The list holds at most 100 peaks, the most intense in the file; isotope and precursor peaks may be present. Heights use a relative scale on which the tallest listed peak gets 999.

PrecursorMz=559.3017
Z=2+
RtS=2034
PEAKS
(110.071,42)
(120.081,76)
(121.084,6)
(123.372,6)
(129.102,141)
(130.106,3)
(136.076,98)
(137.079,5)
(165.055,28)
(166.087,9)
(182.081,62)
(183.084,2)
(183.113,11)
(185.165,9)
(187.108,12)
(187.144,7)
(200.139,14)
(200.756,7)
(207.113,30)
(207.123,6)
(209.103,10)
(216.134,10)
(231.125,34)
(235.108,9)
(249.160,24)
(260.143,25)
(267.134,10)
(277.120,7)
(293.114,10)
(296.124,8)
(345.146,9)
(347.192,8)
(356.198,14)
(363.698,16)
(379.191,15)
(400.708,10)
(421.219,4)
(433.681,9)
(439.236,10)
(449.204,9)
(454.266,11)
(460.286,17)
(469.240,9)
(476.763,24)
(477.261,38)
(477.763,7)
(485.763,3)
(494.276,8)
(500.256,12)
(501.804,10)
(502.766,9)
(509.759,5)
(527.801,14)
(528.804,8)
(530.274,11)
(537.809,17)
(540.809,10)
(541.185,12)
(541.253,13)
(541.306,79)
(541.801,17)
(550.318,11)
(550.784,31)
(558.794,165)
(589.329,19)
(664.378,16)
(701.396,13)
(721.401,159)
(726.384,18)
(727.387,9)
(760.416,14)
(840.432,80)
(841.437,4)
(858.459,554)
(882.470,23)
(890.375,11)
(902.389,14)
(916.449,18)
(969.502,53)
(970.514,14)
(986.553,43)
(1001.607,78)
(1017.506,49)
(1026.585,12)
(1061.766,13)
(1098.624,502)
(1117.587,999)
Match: MKHGQRITF, probability 99%
Elemental formula: C49H80N16O12S | Monoisotopic mass: 1116.5862 Da | Precursor mass error: +2.3 ppm | Share of listed intensity explained: 49% | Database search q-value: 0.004 | Protein match: DnaJ homolog subfamily A member 2 (DNAJA2, O60884)
Fragment assignments:
m/z 166.087: y1
m/z 267.134: y2
m/z 664.378: y5
m/z 721.401: y6
m/z 858.459: y7
m/z 986.553: y8
m/z 260.143: b2
m/z 476.763: b8²⁺
m/z 421.219: y7-NH3²⁺
m/z 379.191: b3-H2O
m/z 550.784: precursor-NH3²⁺
m/z 1117.587: precursor
m/z 110.071: imm H
m/z 120.081: imm F
m/z 121.084: imm F+i

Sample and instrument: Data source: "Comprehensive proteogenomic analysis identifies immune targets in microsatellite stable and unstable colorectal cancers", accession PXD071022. Sample organism: Homo sapiens. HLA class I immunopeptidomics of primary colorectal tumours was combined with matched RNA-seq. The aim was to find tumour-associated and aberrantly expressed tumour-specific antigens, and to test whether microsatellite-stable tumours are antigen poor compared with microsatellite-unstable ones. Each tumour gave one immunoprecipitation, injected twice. The sample: material: primary tumor tissue (colon); clinical group: colorectal adenocarcinoma; extract: HLA class I peptides (W6/32 immunoprecipitation). There was no protease digestion in this experiment. Mass spectrometer: Orbitrap Ascend.